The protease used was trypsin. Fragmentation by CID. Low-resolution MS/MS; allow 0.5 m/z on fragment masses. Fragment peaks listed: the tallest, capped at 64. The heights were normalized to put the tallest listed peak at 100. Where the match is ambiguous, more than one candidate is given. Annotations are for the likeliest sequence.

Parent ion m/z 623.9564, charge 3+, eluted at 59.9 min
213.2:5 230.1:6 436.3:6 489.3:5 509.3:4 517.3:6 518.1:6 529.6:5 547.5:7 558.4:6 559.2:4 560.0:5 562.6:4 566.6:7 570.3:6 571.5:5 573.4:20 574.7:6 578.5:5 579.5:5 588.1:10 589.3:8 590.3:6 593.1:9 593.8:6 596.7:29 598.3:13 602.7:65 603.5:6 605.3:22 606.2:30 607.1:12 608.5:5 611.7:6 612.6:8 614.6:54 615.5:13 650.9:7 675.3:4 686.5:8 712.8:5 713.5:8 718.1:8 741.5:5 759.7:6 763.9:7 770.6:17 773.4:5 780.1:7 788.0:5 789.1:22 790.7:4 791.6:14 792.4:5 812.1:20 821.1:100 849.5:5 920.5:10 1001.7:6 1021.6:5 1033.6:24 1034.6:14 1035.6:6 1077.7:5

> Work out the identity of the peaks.
213.2 is b2-NH3+, 230.1 is b2+, 436.3 is y4+, 489.3 is y9++, 573.4 is y5+, 593.1 is b11++, 598.3 is y11++, 686.5 is y6+, 718.1 is b13++, 770.6 is y14++, 791.6 is b14++, 812.1 is y15-H2O++, 821.1 is y15++, 849.5 is y7+, 920.5 is y8+, 1021.6 is b10+

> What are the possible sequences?
#1 TKTDNDAFGAYLHM[Oxidation]GGR (near certain)

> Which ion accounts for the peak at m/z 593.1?
Peak m/z 593.1 -> b11++: the first 11 residues (TKTDNDAFGAY), charge 2+.

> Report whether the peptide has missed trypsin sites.
The enzyme failed to cut after K2, giving a count of 1.